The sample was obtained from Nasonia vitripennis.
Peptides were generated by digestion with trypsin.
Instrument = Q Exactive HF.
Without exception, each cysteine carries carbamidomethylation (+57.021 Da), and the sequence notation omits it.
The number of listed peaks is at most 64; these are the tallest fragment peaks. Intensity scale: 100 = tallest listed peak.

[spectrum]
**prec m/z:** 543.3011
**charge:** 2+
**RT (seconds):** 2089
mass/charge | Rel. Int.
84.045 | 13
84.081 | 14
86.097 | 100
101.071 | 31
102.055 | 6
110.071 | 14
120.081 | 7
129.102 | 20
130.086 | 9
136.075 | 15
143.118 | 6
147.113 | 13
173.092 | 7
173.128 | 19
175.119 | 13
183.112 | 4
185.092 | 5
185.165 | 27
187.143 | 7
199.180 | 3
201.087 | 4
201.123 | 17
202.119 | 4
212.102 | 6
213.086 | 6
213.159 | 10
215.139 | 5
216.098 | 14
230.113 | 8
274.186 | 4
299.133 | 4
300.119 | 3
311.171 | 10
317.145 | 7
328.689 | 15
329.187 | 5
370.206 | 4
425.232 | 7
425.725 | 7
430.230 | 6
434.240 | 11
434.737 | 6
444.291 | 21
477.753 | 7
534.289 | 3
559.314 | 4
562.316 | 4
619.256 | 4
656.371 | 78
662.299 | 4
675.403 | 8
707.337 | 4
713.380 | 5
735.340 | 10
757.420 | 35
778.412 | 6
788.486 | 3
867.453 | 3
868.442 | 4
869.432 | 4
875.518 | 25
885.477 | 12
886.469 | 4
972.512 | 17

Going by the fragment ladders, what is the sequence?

The precursor at m/z 543.3011 with charge 2+ has a neutral mass of 1084.588 Da.

For the y series, read from the C-terminus and start from water plus a proton (19.018):
y1 175.119: +156.101 = R
y2 274.186: +99.067 = V
y4 444.291: +170.105 = possibly A + V, or G + L/I (order not shown)
y5 559.314: +115.023 = D
y6 656.371: +97.057 = P
y7 757.420: +101.049 = T
y8 885.477: +128.057 = Q
y9 972.512: +87.035 = S
The whole peptide (MH+) lies 113.08 above the last y ion, matching L/I

Series: b; read from: N-terminus; start: a proton (1.007):
b2 201.123: +200.116 = possibly L/I + S, or T + V (order not shown)
b4 430.230: +229.107 = possibly Q + T (order not shown)

Reading, N- to C-terminus: LSQTPD{170.105}VR (unresolved stretches are given as masses). L stands for leucine or isoleucine, which have the same mass.

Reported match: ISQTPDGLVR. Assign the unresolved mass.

Gap 170.105 -> GL (170.106)
Whole peptide: calculated 1084.588 Da, measured 1084.588.

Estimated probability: 99%
Peak annotations: 86.097 -> imm(L/I); 656.371 -> y6; 757.420 -> y7; 101.071 -> imm(Q); 185.165 -> int LV-CO; 444.291 -> y4; 173.128 -> a2; 201.123 -> b2; 972.512 -> y9; 328.689 -> y6(2+); 216.098 -> int SQ; 84.045 -> imm(Q-NH3); 175.119 -> y1; 885.477 -> y8; 434.240 -> y8-H2O(2+); 311.171 -> b3-H2O; 213.159 -> int LV; 230.113 -> int QT; 317.145 -> int SQT; 477.753 -> y9-H2O(2+); 213.086 -> int PD; 430.230 -> b4; 212.102 -> int QT-H2O; 185.092 -> int PD-CO; 274.186 -> y2; 559.314 -> y5; 868.442 -> y8-NH3; 299.133 -> int SQT-H2O; 370.206 -> y7-H2O(2+); 202.119 -> int QT-CO; 183.112 -> b2-H2O